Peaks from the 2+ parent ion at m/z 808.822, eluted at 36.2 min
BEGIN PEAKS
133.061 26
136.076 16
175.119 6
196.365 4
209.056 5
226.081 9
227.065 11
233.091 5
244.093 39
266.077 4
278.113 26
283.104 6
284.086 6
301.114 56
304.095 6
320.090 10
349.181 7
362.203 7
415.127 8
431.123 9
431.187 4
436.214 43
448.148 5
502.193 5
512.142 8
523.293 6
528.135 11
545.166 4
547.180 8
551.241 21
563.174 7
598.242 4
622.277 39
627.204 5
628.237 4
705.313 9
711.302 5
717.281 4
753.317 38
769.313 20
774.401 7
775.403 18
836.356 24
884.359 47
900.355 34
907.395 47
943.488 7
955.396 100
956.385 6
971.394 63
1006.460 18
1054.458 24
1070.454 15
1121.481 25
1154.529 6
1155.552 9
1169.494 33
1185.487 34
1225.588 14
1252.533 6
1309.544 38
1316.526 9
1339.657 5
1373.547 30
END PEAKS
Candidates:
1. DQGMDVAM[Oxidation]MADSSSR [45%]
2. DQGMDVAMM[Oxidation]ADSSSR [35%]
3. DQGM[Oxidation]DVAMMADSSSR [20%]
Positional isomers that this scan does not fully resolve.
Protein match: V-type proton ATPase catalytic subunit A (SMACR_07533, A0A8S8ZUJ3)
Position in protein: 558-572
Assigned peaks (best match): [(175.119, "y1"), (349.181, "y3"), (436.214, "y4"), (551.241, "y5"), (622.277, "y6"), (753.317, "y7"), (900.355, "y8"), (971.394, "y9"), (1070.454, "y10"), (1185.487, "y11"), (1316.526, "y12"), (1373.547, "y13"), (244.093, "b2"), (301.114, "b3"), (547.180, "b5"), (717.281, "b7"), (836.356, "y8-64"), (907.395, "y9-64"), (1006.460, "y10-64"), (1121.481, "y11-64"), (1252.533, "y12-64"), (1309.544, "y13-64"), (226.081, "b2-18"), (227.065, "b2-17"), (283.104, "b3-18"), (284.086, "b3-17"), (415.127, "b4-17"), (628.237, "b6-18"), (304.095, "int GMD")]

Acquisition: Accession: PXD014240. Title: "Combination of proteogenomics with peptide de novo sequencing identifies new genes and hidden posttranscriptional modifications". The sample material stems from Sordaria macrospora. The sample: strain: R19027 (wild type); genotype: wild type; genome: PRJNA391581; material: mycelium; time: 7 days; medium: BMM liquid medium; method: trypsin digestion, pH 8. Proteolytic enzyme: trypsin.